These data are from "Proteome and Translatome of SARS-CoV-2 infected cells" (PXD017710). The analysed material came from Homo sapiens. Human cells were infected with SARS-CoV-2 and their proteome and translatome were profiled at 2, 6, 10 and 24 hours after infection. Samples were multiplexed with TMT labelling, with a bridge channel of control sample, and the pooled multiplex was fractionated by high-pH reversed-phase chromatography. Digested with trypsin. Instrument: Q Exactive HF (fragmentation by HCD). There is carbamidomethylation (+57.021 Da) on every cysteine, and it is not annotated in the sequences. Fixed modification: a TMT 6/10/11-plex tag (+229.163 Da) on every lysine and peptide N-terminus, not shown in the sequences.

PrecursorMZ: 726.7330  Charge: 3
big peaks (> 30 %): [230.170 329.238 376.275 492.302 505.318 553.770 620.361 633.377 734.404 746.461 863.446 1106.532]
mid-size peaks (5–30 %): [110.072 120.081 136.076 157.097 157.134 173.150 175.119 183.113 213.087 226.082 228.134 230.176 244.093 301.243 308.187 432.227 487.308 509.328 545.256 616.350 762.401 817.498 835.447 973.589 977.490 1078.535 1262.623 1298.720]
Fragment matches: y1 at 376.275, y2 at 505.318, y3 at 633.377, y4 at 746.461, y5 at 817.498, y7 at 973.589, b1 at 329.238, b2 at 492.302, b3 at 620.361, b4 at 734.404, b5 at 863.446, b6 at 977.490, b7 at 1106.532, b9 at 1262.623, y2-H2O at 487.308, y3-NH3 at 616.350, y3-H2O^2+ at 308.187, y10-NH3 at 1298.720, a1 at 301.243, a5 at 835.447, a7 at 1078.535, internal VG at 157.097, internal NE-H2O at 226.082, internal GVA at 228.134, internal NE at 244.093, imm(Y) at 136.076, tag ion at 230.170
Ranking:
  VYQNENEVGVAIQEK, 0.99
Formula: C90[13C]8H158N22[15N]2O31
Calculated monoisotopic mass: 2177.1734 Da
Protein: Aldo-keto reductase family 1 member B1 (AKR1B1, P15121)
Protein positions: 48-62
Taxon: Homo sapiens
Precursor neutral mass: 2177.177 Da
Cleavage: one end was not made by the enzyme
Stretches of unproven order: none